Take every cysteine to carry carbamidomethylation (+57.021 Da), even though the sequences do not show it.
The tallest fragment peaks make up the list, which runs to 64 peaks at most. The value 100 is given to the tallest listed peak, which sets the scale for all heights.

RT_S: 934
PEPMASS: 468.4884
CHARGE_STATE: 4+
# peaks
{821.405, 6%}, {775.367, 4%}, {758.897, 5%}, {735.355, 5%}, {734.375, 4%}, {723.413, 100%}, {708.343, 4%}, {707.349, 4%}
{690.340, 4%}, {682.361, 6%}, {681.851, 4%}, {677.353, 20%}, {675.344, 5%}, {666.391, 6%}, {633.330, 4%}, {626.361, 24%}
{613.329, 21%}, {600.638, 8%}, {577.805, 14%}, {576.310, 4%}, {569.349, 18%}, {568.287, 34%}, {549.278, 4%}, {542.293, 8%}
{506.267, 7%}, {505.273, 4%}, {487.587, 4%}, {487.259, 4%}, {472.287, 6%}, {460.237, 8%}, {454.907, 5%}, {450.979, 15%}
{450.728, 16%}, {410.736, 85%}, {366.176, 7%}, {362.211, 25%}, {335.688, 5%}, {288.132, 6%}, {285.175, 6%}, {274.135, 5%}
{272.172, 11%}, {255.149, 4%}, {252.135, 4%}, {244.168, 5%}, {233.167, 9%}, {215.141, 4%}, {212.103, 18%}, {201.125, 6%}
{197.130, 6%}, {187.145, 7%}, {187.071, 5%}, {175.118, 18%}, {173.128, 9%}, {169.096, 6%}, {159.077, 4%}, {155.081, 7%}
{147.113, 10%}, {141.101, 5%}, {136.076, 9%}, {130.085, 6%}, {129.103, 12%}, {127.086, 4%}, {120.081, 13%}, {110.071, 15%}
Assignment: APGEGPHAACTRPPSIPR (very high, 99%)
Modified residues: only the fixed ones
Calculated mass: 1869.9268 Da
Precursor mass error: -1.2 ppm
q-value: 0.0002
Protein match: Ephrin type-A receptor 1 (EPHA1, A0A3Q1MJW2)
Protein positions: 323-340
Species: Bos taurus
Order not shown by the fragments: C10-R12, S15-I16
Ion assignments:
mz,ion
568.29,y16+++
613.33,y11++
175.12,y1
569.35,y5
450.73,y17++++
110.07,Imm-H
450.98,y17++++ isotope
577.81,y10++
272.17,y2
542.29,y9++
600.64,y17+++
506.27,y14+++
666.39,y6
285.18,y5++
169.10,b2
472.29,y4
141.10,a2
758.90,y14++
454.91,y12+++
681.85,y12++
255.15,y2-NH3
487.26,y13+++
549.28,y15+++

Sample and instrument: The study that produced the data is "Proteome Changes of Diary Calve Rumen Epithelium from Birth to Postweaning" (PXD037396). Sample source (organism): Bos taurus. The digest was prepared with trypsin. Which instrument and fragmentation? Q Exactive HF and HCD.